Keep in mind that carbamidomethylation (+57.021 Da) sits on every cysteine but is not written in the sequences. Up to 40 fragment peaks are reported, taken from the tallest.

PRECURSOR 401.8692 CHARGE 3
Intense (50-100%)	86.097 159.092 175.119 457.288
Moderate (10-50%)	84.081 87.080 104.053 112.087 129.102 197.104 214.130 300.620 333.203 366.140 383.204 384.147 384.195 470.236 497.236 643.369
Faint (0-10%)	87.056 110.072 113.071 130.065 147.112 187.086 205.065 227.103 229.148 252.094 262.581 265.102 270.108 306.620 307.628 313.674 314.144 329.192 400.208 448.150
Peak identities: immonium W (159.092), y4 (457.288), immonium L/I (86.097), y5 (643.369), immonium R-NH3 (112.087), b5-CH4SO (497.236), internal GR (214.130), immonium M (104.053), y1-H2O (129.102), immonium K-NH3 (84.081), b3-CH4SO (270.108), y5-NH3++ (313.674), b4 (448.150), y4++ (229.148), y1 (147.112), immonium N (87.056), b2 (205.065), internal WGR (400.208)
Assignment: M(+15.99)GENLWGRPK, probability 99%
PTMs: oxidation on M1
Formula: C52H82N16O15S
Cleavages seen: 5 of 9
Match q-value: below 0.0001
Protein match: Small ribosomal subunit protein uS4 (rpsD, B8H053)

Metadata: The sample is from Caulobacter vibrioides. Conditions of this sample: strain: NA1000 derivative; material: cells; extract: anti-FLAG co-immunoprecipitation after formaldehyde crosslinking. The proteins had been digested by trypsin. Note that the data were acquired on Q Exactive Plus with HCD fragmentation.